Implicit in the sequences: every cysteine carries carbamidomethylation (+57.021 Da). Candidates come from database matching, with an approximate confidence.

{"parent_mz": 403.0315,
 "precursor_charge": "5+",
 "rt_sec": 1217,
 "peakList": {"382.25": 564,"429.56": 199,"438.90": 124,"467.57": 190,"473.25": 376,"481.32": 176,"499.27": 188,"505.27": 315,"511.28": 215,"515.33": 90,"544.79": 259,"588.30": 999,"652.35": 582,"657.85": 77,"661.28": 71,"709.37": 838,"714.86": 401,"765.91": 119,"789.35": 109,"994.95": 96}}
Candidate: KGVPVLNKSNMRGDQLVR (90%)
Elemental formula: C85H151N29O25S
Monoisotopic mass: 2010.1157 Da
Precursor mass error: +2.7 ppm
Cleavages seen: 7 of 17
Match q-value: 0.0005
Peaks accounted for:
- 382.25: b4
- 473.25: y12+++
- 481.32: b5
- 515.33: y4
- 544.79: y9++
- 588.30: y10++
- 652.35: y11++
- 709.37: y12++
- 765.91: y13++

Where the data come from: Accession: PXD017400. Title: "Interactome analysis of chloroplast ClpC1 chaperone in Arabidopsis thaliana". Sample: Arabidopsis thaliana. Conditions of this sample: material: rosette leaf, StrepTactin affinity eluate. The sample was digested using trypsin. Acquired on Q Exactive.